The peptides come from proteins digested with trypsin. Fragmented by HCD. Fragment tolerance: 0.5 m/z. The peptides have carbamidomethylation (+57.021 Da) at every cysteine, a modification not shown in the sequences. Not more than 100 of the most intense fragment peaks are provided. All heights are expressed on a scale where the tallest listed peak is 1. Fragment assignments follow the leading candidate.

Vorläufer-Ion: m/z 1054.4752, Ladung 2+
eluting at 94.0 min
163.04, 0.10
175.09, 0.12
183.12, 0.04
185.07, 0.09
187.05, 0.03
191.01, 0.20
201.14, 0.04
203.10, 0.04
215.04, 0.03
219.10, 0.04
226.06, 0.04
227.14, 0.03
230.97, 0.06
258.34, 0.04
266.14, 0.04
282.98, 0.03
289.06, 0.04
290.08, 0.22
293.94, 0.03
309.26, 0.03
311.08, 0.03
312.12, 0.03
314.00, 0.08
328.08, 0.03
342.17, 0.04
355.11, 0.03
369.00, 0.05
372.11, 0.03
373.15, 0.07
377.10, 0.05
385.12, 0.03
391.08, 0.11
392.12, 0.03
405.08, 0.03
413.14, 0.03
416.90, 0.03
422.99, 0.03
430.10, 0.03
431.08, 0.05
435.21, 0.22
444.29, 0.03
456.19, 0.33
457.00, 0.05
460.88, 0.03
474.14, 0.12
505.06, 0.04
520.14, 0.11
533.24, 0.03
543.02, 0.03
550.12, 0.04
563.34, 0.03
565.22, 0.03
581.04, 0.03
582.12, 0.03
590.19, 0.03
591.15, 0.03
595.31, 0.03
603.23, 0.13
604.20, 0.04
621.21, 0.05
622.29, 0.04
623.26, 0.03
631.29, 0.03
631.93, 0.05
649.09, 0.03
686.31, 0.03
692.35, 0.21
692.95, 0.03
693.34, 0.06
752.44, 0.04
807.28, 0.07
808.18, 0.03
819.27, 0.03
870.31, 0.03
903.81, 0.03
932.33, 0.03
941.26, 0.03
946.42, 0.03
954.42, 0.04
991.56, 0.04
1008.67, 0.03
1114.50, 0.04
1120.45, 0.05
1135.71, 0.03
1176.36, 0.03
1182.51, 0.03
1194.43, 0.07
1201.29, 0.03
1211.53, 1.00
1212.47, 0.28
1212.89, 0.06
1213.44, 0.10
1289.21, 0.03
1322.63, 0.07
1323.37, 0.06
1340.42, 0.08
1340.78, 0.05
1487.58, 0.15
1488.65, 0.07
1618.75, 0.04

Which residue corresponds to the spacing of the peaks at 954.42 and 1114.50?
It works out to 160.08, which fits cysteine (C) with carbamidomethylation (residue mass 160.03).

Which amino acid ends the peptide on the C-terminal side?
The residue is arginine (R).

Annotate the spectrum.
175.09 -> y1 | 435.21 -> y3 | 692.35 -> y6 | 807.28 -> y7 | 954.42 -> y8 | 1114.50 -> y9 | 1211.53 -> y10 | 1340.42 -> y11 | 191.01 -> b1 | 290.08 -> b2 | 391.08 -> b3 | 533.24 -> y4-NH3 | 1194.43 -> y10-NH3 | 373.15 -> b3-H2O | 474.14 -> b4-H2O | 163.04 -> a1 | 603.23 -> b5-H2O or y5-H2O | 1487.58 -> y12 or b12 | 392.12 -> b3 isotope | 808.18 -> y7 isotope | 1212.47 -> y10 isotope

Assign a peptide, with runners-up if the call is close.
[Carbamyl]-FVTTEFEPCFDAADFIR
Certainty: fairly confident, 90%

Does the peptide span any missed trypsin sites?
There are none.

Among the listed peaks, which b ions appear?
b1, b2 and b3.

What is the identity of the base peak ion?
At m/z 1211.53 the ion is y10, which denotes the last 10 residues (PCFDAADFIR), charge 1+.